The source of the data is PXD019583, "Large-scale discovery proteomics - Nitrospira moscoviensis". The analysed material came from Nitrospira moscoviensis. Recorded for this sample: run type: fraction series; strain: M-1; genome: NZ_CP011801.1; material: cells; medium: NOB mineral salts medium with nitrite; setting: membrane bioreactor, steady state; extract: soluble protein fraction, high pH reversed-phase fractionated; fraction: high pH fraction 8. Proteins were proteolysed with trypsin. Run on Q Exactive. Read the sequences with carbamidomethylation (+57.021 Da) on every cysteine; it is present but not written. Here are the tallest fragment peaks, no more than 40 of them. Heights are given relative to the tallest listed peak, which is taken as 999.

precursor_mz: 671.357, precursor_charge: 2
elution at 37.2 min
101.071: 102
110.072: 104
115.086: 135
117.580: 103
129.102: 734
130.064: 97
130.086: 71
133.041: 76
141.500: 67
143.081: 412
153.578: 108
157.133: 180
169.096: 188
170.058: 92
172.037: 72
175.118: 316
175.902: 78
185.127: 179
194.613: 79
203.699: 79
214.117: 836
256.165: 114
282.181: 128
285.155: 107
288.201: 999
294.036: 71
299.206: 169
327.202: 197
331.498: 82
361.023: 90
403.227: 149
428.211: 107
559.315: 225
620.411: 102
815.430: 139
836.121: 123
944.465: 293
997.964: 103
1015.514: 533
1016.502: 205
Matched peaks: 288.201 (y2), 214.117 (b3), 1015.514 (y9), 143.081 (b2), 175.118 (y1), 944.465 (y8), 559.315 (y5), 327.202 (b4), 157.133 (AL-CO internal), 185.127 (AL internal), 299.206 (a4), 403.227 (y3), 815.430 (y7), 115.086 (a2), 256.165 (AAL internal), 285.155 (QGV internal), 101.071 (immonium Q)
ID: AAALAEQQGVDIR
Posterior probability: 99%
Calculated monoisotopic mass: 1340.7048 Da; Intensity explained: 63%; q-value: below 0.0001; Measured neutral mass: 1340.699 Da